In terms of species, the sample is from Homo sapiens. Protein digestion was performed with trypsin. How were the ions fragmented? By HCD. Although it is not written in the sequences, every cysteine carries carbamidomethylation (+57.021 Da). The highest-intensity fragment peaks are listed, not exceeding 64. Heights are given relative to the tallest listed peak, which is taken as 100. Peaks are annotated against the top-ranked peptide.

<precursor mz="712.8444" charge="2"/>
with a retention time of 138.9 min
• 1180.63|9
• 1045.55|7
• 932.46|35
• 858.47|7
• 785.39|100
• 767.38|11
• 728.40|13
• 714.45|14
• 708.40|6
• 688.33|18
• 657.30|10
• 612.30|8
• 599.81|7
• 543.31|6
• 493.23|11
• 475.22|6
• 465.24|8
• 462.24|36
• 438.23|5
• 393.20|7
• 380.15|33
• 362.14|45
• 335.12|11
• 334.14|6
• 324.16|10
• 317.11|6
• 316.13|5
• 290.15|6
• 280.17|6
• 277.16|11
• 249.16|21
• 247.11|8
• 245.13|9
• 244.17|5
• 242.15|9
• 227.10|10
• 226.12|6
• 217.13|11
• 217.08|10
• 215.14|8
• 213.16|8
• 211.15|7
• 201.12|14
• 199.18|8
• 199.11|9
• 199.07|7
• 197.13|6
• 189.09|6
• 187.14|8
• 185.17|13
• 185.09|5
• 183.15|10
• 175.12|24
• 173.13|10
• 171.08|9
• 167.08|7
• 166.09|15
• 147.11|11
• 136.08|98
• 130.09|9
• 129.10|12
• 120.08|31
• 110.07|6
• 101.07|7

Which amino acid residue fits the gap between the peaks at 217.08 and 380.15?
Taking the difference yields 163.07, in agreement with tyrosine (Y), residue mass 163.06.

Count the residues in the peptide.
Peptide length = 12 residues.

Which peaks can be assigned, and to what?
147.11 is y1 +K, 462.24 is y4 +PSM, 688.33 is y6 +PE, 785.39 is y7 +P, 393.20 is y7(2+), 932.46 is y8 +F, 1045.55 is y9 +I, 217.08 is b2 +N[Deamidated]T, 380.15 is b3 +Y, 493.23 is b4 +I, 129.10 is y1-H2O, 130.09 is y1-NH3, 767.38 is y7-H2O, 199.07 is b2-H2O, 362.14 is b3-H2O, 475.22 is b4-H2O, 189.09 is a2, 465.24 is a4, 167.08 is internal PS-H2O, 185.09 is internal PS, 199.11 is internal PE-CO, 217.13 is internal FP-CO, 227.10 is internal PE, 245.13 is internal FP, 249.16 is internal YI-CO, 277.16 is internal YI, 316.13 is internal PSM, 324.16 is internal PPE, 120.08 is imm. F, 136.08 is imm. Y

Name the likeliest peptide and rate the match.
1. N[Deamidated]TYIFPPEPSMK (0.99)

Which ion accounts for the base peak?
m/z 785.39 is due to y7, that is, the last 7 residues (PPEPSMK), charge 1+.

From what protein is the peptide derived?
Methylmalonyl-CoA mutase, mitochondrial (MMUT, P22033), residues 229 to 240.

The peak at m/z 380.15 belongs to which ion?
The signal at m/z 380.15 is annotated b3: the first 3 residues (NTY), charge 1+.